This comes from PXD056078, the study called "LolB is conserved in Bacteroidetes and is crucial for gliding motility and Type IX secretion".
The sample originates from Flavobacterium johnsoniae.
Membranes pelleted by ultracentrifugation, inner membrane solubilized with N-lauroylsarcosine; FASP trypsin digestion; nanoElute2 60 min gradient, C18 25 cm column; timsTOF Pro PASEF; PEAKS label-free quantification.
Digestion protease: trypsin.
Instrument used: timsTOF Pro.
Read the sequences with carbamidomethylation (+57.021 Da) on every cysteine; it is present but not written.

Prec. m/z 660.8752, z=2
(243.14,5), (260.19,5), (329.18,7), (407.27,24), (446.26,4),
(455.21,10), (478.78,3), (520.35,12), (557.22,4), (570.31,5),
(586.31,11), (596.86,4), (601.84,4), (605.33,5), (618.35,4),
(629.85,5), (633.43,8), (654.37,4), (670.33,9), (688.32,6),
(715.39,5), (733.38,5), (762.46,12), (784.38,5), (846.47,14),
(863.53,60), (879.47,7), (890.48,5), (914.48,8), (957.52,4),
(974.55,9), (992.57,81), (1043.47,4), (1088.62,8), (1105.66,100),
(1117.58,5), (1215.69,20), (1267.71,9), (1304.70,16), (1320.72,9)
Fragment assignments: {"y2 +LK": 260.19, "y3 +F": 407.27, "y4 +L": 520.35, "y5 +L": 633.43, "y7 +TE": 863.53, "y8 +E": 992.57, "y9 +L": 1105.66, "b3 +SQL": 329.18, "b6 +ETE": 688.32, "b8 +LL": 914.48, "y8-H2O": 974.55, "y9-NH3": 1088.62, "y10-H2O": 1215.69, "b7-NH3": 784.38}
Sequences that fit:
1) SQLETELLFLK | 99%
Precursor mass error: +1.6 ppm | Matched intensity: 67% | Bonds covered: 7 of 10 | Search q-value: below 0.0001 | Source protein: Sensor histidine kinase (BKM63_11260, A0A1J7CKW2) | Residues: 155-165 | Species: Flavobacterium johnsoniae | Measured neutral mass: 1319.736 Da | Order taken from the database: S1-Q2, T5-E6, L10-K11